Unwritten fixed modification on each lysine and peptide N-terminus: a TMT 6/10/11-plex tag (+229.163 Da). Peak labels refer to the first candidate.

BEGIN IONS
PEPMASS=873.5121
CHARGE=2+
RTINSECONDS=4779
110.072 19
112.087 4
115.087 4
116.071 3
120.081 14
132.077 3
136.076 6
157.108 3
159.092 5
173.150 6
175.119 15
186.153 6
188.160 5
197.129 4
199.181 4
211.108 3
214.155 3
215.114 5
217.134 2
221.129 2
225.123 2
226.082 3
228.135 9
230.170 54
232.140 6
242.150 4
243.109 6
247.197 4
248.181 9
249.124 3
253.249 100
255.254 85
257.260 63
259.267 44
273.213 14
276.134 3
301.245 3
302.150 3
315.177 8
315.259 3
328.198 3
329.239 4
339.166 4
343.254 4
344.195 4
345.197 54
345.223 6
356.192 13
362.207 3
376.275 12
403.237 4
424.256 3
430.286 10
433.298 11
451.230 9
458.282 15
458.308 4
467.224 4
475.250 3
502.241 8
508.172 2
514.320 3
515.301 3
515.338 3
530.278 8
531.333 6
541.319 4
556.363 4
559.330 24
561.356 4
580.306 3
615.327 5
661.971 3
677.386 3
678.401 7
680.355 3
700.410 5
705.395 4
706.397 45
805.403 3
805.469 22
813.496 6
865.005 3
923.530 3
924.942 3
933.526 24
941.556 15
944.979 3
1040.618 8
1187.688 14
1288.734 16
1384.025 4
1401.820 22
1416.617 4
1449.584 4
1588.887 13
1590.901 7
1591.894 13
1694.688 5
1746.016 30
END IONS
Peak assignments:
175.119	y1
232.140	y2
345.223	y3
458.308	y4
700.410	y6
813.496	y7
941.556	y8
1040.618	y9
1187.688	y10
345.197	b1
458.282	b2
559.330	b3
706.397	b4
805.469	b5
933.526	b6
157.108	y1-H2O
215.114	y2-NH3
328.198	y3-NH3
541.319	b3-H2O
430.286	a2
531.333	a3
678.401	a4
865.005	precursor-NH3(2+)
1746.016	precursor
344.195	int LTF-H2O
356.192	int QLN
362.207	int LTF
112.087	imm R-NH3
120.081	imm F
230.170	whole tag
Interpretation: DLTFVQLNQLIGR
Match confidence: near certain
Modified residues: only the fixed ones; Molecular formula: C76[13C]4H133N20[15N]O22; Error: +3.3 ppm; Intensity explained: 40%; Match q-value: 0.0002; Protein: Peptidase M16C associated domain-containing protein (KIW84_046508, A0A9D4XR61); Position in protein: 677-689; Neutral mass: 1745.010 Da

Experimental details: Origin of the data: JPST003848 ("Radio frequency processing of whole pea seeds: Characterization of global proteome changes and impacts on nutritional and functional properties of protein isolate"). The origin of the sample is Lathyrus oleraceus subsp. oleraceus. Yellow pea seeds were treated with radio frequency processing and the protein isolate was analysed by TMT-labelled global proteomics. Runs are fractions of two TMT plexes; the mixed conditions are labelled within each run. Experimental condition: material: seed protein isolate. Enzyme used for proteolysis: trypsin. The measurements were made on Q Exactive.